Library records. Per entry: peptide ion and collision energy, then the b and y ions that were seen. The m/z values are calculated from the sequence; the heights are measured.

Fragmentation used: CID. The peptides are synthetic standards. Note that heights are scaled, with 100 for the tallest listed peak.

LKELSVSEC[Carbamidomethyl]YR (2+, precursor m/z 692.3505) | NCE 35
242.186 18 b(2)
286.176 2 b(5) 2+
338.182 4 y(2)
371.229 23 b(3)
379.226 1 b(7) 2+
407.182 1 y(6) 2+
484.313 15 b(4)
498.213 16 y(3)
507.240 1 y(8) 2+
571.345 11 b(5)
605.295 3 b(10) 2+
627.255 18 y(4)
635.808 36 y(10) 2+
670.413 35 b(6)
714.288 80 y(5)
757.445 7 b(7)
813.356 49 y(6)
886.488 6 b(8)
900.388 91 y(7)
1013.472 55 y(8)
1046.519 4 b(9)
1142.515 100 y(9)
1209.582 7 b(10)
1270.610 1 y(10)

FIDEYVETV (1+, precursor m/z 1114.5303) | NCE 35
348.177 2 y(3)
376.187 4 b(3)
447.245 2 y(4)
505.229 4 b(4)
610.308 5 y(5)
668.293 21 b(5)
739.351 9 y(6)
767.361 55 b(6)
854.378 3 y(7)
896.404 70 b(7)
997.451 100 b(8)

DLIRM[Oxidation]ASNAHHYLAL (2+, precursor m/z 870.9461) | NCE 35
316.223 1 y(3)
342.202 1 b(3)
402.208 1 b(7) 2+
459.229 1 b(8) 2+
479.286 1 y(4)
498.303 2 b(4)
513.262 1 y(9) 2+
563.277 5 b(10) 2+
616.345 13 y(5)
622.298 2 y(11) 2+
631.807 40 b(11) 2+
645.339 1 b(5)
700.349 4 y(12) 2+
713.338 63 b(12) 2+
716.376 3 b(6)
753.404 7 y(6)
769.880 82 b(13) 2+
803.408 3 b(7)
805.399 100 b(14) 2+
813.433 22 y(14) 2+
824.441 4 y(7)
917.451 4 b(8)
938.484 1 y(8)
988.488 9 b(9)
1025.516 2 y(9)
1096.553 1 y(10)
1125.547 31 b(10)
1243.589 1 y(11)
1262.606 6 b(11)
1399.690 1 y(12)
1512.774 1 y(13)

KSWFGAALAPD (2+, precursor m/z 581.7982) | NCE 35
216.134 1 b(2)
231.098 62 y(2)
302.135 13 y(3)
339.174 1 b(6) 2+
402.214 2 b(3)
415.219 2 y(4)
431.235 2 b(8) 2+
466.753 2 b(9) 2+
486.256 6 y(5)
515.279 18 b(10) 2+
549.282 6 b(4)
557.293 2 y(6)
606.303 2 b(5)
614.314 2 y(7)
677.341 5 b(6)
748.378 4 b(7)
761.383 2 y(8)
861.462 22 b(8)
932.499 100 b(9)
947.462 1 y(9)
1029.552 1 b(10)
1034.494 1 y(10)

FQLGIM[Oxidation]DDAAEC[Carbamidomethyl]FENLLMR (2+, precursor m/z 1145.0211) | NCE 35
389.218 2 b(3)
419.243 28 y(3)
446.240 5 b(4)
532.328 9 y(4)
559.324 7 b(5)
606.281 4 y(9) 2+
646.370 39 y(5)
706.359 5 b(6)
775.413 28 y(6)
821.386 15 b(7)
865.863 11 y(14) 2+
922.405 48 y(15) 2+
922.482 48 y(7)
936.413 15 b(8)
950.916 16 y(16) 2+
1007.450 69 b(9)
1007.458 69 y(17) 2+
1071.487 7 y(18) 2+
1078.487 36 b(10)
1082.512 100 y(8)
1207.530 17 b(11)
1211.555 59 y(9)
1282.592 70 y(10)
1353.629 54 y(11)
1367.561 9 b(12)
1468.656 29 y(12)
1514.629 13 b(13)
1583.683 45 y(13)
1643.672 9 b(14)
1730.718 70 y(14)
1757.715 10 b(15)
1843.802 8 y(15)
1870.799 11 b(16)
1900.824 13 y(16)
1983.883 5 b(17)

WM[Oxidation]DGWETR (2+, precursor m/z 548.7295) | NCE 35
175.119 5 y(1)
276.167 33 y(2)
296.148 1 y(4) 2+
324.659 1 y(5) 2+
334.122 18 b(2)
382.172 1 y(6) 2+
405.209 46 y(3)
449.149 7 b(3)
455.690 3 y(7) 2+
506.170 3 b(4)
591.289 6 y(4)
648.310 25 y(5)
692.250 5 b(5)
763.337 100 y(6)
821.292 10 b(6)
910.372 13 y(7)
922.340 2 b(7)

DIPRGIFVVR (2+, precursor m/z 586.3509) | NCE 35
175.119 2 y(1)
229.118 1 b(2)
270.150 1 b(5) 2+
274.187 1 y(2)
317.208 1 y(5) 2+
326.171 1 b(3)
373.256 1 y(3)
400.227 1 b(7) 2+
423.769 1 y(7) 2+
449.761 1 b(8) 2+
472.295 17 y(8) 2+
482.272 1 b(4)
499.295 1 b(9) 2+
520.324 4 y(4)
528.837 100 y(9) 2+
539.294 1 b(5)
633.408 1 y(5)
652.378 1 b(6)
690.430 3 y(6)
799.446 1 b(7)
846.531 1 y(7)
898.515 2 b(8)
943.584 1 y(8)
997.583 4 b(9)
1056.668 1 y(9)

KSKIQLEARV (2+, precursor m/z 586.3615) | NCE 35
216.134 13 b(2)
274.187 9 y(2)
293.190 1 b(5) 2+
294.179 4 y(5) 2+
344.229 19 b(3)
345.224 93 y(3)
358.208 4 y(6) 2+
414.253 4 b(7) 2+
414.751 5 y(7) 2+
457.313 24 b(4)
474.267 24 y(4)
478.798 74 y(8) 2+
522.314 82 y(9) 2+
527.822 90 b(9) 2+
698.456 18 b(6)
715.410 100 y(6)
827.499 65 b(7)
828.494 93 y(7)
898.536 6 b(8)
956.589 23 y(8)
1043.621 44 y(9)
1054.637 6 b(9)